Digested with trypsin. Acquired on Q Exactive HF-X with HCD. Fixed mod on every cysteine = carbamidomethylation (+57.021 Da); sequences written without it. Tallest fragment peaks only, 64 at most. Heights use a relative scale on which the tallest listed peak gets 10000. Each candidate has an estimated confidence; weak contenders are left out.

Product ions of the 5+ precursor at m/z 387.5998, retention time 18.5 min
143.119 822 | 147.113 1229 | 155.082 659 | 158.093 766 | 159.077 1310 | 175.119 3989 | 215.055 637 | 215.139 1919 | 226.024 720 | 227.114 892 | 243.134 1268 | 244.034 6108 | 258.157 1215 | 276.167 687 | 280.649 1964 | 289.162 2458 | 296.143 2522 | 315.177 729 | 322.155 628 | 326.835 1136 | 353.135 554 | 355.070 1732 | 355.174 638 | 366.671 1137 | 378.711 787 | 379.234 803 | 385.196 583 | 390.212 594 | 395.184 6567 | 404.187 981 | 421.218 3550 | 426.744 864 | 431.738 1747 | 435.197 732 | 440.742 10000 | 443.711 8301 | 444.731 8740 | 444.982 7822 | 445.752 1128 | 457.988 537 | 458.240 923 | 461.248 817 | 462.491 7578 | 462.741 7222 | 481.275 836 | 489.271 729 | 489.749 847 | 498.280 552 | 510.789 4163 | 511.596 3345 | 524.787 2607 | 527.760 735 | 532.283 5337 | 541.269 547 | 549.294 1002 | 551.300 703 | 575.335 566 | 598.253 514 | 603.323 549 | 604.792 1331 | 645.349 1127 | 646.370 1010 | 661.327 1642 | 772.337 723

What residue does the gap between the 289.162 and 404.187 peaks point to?
A difference of 115.025 is observed; it matches aspartate (D), residue mass 115.027.

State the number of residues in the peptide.
Length: 20 residues.

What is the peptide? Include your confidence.
SASRPARPGPAPGGDRDGGR (confidence 0.99)

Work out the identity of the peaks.
158.093 -> y1-17, 159.077 -> b2, 175.119 -> y1, 280.649 -> y5(2+), 289.162 -> y3, 296.143 -> y9(3+), 315.177 -> ASR internal, 366.671 -> y7(2+), 395.184 -> y8(2+), 404.187 -> y4, 431.738 -> b9-18(2+), 435.197 -> y9-17(2+), 440.742 -> b9(2+), 443.711 -> y9(2+), 489.271 -> b10(2+), 511.596 -> y16(3+), 524.787 -> b11(2+), 527.760 -> y11(2+), 604.792 -> y13(2+), 772.337 -> y8-17